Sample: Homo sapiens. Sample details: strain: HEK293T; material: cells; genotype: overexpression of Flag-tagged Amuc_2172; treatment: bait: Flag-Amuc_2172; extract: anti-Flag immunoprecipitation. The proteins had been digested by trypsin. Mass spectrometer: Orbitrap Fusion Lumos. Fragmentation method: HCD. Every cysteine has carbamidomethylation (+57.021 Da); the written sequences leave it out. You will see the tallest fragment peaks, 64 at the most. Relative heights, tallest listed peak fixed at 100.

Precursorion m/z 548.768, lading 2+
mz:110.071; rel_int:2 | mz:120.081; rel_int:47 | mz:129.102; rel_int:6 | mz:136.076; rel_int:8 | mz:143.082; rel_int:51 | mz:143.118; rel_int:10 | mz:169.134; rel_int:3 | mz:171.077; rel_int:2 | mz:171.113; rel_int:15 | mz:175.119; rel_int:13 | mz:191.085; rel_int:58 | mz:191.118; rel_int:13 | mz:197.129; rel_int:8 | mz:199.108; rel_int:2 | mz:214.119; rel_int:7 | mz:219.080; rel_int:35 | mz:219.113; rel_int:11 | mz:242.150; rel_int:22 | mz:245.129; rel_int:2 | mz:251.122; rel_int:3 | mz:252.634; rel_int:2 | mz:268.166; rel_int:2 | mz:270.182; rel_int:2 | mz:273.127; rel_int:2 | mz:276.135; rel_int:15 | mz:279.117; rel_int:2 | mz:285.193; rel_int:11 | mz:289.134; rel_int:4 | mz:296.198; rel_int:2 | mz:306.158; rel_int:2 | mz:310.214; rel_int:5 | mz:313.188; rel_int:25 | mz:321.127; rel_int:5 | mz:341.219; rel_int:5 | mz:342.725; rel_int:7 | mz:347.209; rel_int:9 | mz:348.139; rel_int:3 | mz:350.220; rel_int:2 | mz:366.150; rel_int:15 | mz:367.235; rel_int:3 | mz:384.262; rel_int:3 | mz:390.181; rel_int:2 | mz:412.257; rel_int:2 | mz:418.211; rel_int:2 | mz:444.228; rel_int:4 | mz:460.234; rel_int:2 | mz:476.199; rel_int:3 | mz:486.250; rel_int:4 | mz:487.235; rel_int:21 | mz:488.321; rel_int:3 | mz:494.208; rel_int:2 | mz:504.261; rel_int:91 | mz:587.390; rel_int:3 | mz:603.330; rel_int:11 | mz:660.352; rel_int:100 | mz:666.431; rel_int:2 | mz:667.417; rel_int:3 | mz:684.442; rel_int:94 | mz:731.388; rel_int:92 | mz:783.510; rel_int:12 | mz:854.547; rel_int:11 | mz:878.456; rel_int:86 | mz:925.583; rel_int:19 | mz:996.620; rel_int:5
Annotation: 660.352: y6 | 731.388: y7 | 504.261: y4 | 878.456: y8 | 191.085: a2 | 120.081: imm(F) | 219.080: b2 | 487.235: y4-17 | 276.135: FAG internal | 366.150: b3 | 175.119: y1 | 191.118: FA-28 internal | 603.330: y5 | 219.113: FA internal | 197.129: VP internal | 486.250: y4-18 | 289.134: y2-17 | 251.122: MF-28 internal | 476.199: b5-18 | 348.139: b3-18 | 169.134: VP-28 internal | 279.117: MF internal | 199.108: PT internal | 494.208: b5 | 390.181: y3-17 | 306.158: y2
First choice: SMFAGVPTMR
Certainty: confident
Modifications: none
Elemental formula: C47H77N13O13S2
Monoisotopic mass: 1095.5205 Da
Taxon: Homo sapiens
Observed mass: 1095.521 Da
Another precursor seems to contribute: VAAAVPVIISR, 2+, precursor 548.35. Ions: 171.113: b2 | 242.150: b3 | 313.188: b4 | 412.257: b5 | 488.321: y4 | 587.390: y5 | 684.442: y6 | 783.510: y7 | 854.547: y8 | 925.583: y9 | 996.620: y10